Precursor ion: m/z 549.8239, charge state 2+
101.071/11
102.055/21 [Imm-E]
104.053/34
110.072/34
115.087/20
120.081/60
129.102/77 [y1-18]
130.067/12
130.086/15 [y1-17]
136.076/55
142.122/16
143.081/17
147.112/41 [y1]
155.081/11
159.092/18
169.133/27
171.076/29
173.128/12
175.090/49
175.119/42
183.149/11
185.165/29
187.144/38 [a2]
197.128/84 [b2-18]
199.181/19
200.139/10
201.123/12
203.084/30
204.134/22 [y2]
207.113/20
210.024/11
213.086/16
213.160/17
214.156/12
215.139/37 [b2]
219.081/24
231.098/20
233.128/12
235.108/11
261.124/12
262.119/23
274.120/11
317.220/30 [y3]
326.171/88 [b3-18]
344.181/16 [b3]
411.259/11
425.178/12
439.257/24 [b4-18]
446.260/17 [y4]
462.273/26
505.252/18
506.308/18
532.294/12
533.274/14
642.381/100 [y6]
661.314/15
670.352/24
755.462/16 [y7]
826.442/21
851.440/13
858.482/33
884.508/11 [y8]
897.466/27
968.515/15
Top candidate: LTEIPVEIGK (0.99)
Elemental formula: C50H87N11O16; Precursor mass error: +0.0 ppm; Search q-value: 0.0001; Measured neutral mass: 1097.633 Da; Order not shown by the fragments: L1-T2, P5-V6

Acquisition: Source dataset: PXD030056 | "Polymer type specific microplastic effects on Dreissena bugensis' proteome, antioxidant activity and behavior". Organism(s): Dreissena rostriformis bugensis. The protein sample was treated with trypsin for digestion. Instrument of acquisition: Q Exactive HF-X.